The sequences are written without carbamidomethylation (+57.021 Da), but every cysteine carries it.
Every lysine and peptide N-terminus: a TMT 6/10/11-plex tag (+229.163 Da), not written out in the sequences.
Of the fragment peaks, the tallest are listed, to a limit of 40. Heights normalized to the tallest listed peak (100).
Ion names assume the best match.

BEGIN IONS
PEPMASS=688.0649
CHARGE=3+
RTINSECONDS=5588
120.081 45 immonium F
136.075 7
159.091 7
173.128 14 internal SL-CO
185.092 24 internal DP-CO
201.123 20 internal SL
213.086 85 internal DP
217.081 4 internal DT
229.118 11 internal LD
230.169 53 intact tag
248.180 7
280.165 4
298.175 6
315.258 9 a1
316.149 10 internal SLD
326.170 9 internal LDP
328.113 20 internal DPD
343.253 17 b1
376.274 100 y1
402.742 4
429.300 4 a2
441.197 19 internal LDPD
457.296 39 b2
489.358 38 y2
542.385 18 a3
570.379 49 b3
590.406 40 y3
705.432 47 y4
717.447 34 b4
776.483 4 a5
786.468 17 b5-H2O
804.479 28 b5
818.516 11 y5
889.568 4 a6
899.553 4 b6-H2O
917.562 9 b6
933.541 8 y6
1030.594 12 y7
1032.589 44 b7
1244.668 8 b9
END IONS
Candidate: LNLFSLDPDIDTLK
Chance of being right: 0.99
Molecular formula: C89[13C]8H158N18[15N]2O28
Theoretical neutral mass: 2061.1764 Da
Cleavages seen: 13 of 13
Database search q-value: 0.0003
Order taken from the database: none

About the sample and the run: Origin (species): Mus musculus. Recorded for this sample: material: CD4+ T cell blasts; extract: streptavidin affinity purification; mixed: p110δ-AviTag vs control pull-down, unstimulated vs TCR-stimulated. Protein cleavage by trypsin. Fragmentation by HCD; spectra measured on Q Exactive Plus.